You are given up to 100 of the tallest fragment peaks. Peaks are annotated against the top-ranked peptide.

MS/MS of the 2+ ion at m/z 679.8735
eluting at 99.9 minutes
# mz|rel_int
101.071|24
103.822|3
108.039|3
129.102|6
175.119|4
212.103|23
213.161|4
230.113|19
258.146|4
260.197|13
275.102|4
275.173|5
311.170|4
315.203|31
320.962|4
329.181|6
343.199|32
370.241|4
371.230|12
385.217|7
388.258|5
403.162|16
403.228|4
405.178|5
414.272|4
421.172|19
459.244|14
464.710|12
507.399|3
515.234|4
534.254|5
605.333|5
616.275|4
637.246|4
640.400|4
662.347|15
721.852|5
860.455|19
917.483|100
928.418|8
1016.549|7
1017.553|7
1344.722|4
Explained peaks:
y1: 175.119
y5: 605.333
y9: 917.483
y9(2+): 459.244
y10: 1016.549
b3: 230.113
b4: 343.199
b3-18: 212.103
a4: 315.203
int. IV: 213.161
int. SAIV: 371.230
y10 isotope: 1017.553
Rank 1: ASAIVPSGASTGK(+57.02)R
Match confidence: 35%
Observed mass: 1357.732 Da

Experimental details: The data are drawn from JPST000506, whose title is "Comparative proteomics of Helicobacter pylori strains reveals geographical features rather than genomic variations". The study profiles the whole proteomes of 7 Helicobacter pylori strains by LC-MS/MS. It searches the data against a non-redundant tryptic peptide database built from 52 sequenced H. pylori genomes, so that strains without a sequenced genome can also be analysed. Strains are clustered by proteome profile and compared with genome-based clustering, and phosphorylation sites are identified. Sample details: organism: Helicobacter pylori. Proteolysis: trypsin.